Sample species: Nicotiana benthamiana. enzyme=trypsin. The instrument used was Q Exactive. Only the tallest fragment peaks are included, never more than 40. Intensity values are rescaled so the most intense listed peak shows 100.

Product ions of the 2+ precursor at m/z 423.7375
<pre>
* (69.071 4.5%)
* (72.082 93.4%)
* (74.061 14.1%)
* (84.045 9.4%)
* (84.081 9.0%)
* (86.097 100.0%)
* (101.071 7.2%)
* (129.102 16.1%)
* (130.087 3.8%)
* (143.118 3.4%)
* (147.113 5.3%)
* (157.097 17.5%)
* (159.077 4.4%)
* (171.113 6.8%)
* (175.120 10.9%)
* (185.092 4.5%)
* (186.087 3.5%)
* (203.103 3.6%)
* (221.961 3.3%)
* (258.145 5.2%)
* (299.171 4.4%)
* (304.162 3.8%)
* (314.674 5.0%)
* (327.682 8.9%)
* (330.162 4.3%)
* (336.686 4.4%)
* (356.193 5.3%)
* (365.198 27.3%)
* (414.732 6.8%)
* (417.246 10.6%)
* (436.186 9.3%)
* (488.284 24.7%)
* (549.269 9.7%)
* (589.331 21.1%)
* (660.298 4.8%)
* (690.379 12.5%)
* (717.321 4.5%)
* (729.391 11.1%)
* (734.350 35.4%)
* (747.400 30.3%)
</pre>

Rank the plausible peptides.
VGTTAIER
Confidence in the match: 0.99

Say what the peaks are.
86.10: L/I immonium, 72.08: V immonium, 747.40: y(7), 365.20: y(7)-18(2+), 488.28: y(4), 589.33: y(5), 157.10: b(2), 129.10: a(2), 74.06: T immonium, 690.38: y(6), 729.39: y(7)-18, 175.12: y(1), 417.25: y(3), 84.05: E-18 immonium, 414.73: precursor-18(2+), 258.15: b(3), 185.09: int. TT-18, 159.08: int. GT, 336.69: y(6)-18(2+), 304.16: y(2), 203.10: int. TT

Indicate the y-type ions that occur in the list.
y1, y2, y3, y4, y5, y6 and y7.

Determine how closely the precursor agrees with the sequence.
Theoretical m/z = 423.7376, thus error = -0.3 ppm.

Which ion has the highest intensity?
m/z: 86.097 | Ion: L/I immonium | Description: the immonium ion of leucine or isoleucine